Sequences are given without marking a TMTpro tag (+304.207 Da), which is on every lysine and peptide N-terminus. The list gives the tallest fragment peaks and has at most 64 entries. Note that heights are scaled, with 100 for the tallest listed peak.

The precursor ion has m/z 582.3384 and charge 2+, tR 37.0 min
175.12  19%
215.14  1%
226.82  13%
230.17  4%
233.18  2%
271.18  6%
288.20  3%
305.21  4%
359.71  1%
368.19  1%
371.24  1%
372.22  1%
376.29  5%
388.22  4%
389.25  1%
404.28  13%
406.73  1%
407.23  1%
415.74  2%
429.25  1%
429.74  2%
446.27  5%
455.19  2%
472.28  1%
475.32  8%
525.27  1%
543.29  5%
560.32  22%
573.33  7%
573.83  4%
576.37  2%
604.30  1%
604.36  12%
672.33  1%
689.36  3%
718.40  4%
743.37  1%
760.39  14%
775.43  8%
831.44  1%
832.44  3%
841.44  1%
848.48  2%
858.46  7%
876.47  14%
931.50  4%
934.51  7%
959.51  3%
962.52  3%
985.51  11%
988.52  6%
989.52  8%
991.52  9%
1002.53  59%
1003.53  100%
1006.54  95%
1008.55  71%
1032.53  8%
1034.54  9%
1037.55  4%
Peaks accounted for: 175.12 -> y1 | 271.18 -> y2-NH3 | 288.20 -> y2 | 305.21 -> intact tag | 371.24 -> y3-H2O | 372.22 -> y3-NH3 | 376.29 -> a1 | 389.25 -> y3 | 404.28 -> b1 | 429.25 -> y4-NH3 | 446.27 -> y4 | 475.32 -> b2 | 543.29 -> y5-NH3 | 560.32 -> y5 | 573.33 -> prec-H2O^2 | 573.83 -> prec-NH3^2 | 576.37 -> a3 | 604.36 -> b3 | 672.33 -> y6-NH3 | 689.36 -> y6 | 718.40 -> b4 | 743.37 -> y7-NH3 | 760.39 -> y7 | 775.43 -> b5 | 848.48 -> a6 | 858.46 -> b6-H2O | 876.47 -> b6
Sequence: VAENGTIR
Reliability: confident
Modified residues: only the fixed ones; Formula: C43[13C]7H87N13[15N]2O16; Calculated mass: 1162.6631 Da; Intensity explained: 28%; Bond coverage: 7 of 7; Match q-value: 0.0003; Source protein: Valine--tRNA ligase (valS, Q6MQK8); Residues: 377-384; Precursor neutral mass: 1162.662 Da

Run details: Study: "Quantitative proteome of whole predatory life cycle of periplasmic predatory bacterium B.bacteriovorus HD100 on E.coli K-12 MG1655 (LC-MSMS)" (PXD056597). Origin (species): Bdellovibrio bacteriovorus HD100. Proteolysis: trypsin. Instrument = Orbitrap Fusion Lumos.